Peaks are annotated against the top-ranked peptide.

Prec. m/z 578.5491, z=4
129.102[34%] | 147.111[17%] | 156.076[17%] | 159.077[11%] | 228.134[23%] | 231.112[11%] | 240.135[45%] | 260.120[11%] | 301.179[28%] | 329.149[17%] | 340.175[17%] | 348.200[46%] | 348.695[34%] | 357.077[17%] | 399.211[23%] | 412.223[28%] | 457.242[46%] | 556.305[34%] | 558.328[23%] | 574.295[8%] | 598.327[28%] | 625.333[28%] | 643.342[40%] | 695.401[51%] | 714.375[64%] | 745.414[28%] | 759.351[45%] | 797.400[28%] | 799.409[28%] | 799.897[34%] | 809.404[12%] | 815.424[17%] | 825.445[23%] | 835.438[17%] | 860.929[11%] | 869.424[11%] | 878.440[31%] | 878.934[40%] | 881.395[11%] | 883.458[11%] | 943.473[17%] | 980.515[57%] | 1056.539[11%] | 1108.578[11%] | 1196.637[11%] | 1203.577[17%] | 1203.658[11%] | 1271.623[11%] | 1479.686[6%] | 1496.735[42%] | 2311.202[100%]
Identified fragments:
156.076: y1 +H
412.223: y3 +QK
598.327: y5 +SV
348.200: y6++ +P
883.458: y8 +TS
980.515: y9 +P
1496.735: y13
799.409: y14++ +T
878.440: y16++ +SA
457.242: b5
556.305: b6 +V
643.342: b7 +S
714.375: b8 +A
815.424: b9 +T
943.473: b10 +Q
1203.577: b12 +ME
869.424: y16-H2O++
240.135: b2-H2O
625.333: b7-H2O
797.400: b9-H2O
399.211: b9-H2O++
799.897: b16-H2O++
574.295: p-NH3++++
159.077: internal-SA
228.134: internal-VQ
878.934: y16++ isotope
Putative peptide: KEAGAVSATQMEKPTSPSVQKH
Confidence: 0.99
PTMs: none; Formula: C97H163N29O34S; Monoisotopic mass: 2310.1638 Da; Error: +1.5 ppm; Explained intensity: 58%; Backbone bonds with an ion: 13 of 21; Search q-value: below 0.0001; From protein: Membrane cofactor protein (LOC100736569, A0A8D1VQH9); Position in protein: 407-428; Organism: Sus scrofa; Observed mass: 2310.167 Da; Order not shown by the fragments: K1-A5, M11-E12, T15-S16, S18-V19, Q20-K21

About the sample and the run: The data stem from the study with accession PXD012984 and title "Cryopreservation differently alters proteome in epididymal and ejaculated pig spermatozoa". The sample was taken from Sus scrofa domesticus. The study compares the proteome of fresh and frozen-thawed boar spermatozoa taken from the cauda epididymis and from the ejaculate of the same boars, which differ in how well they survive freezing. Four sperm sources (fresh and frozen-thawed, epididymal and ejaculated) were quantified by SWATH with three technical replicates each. Recorded for this sample: material: spermatozoa. Enzymatic digestion was performed using trypsin. The peptides were measured on TripleTOF 5600.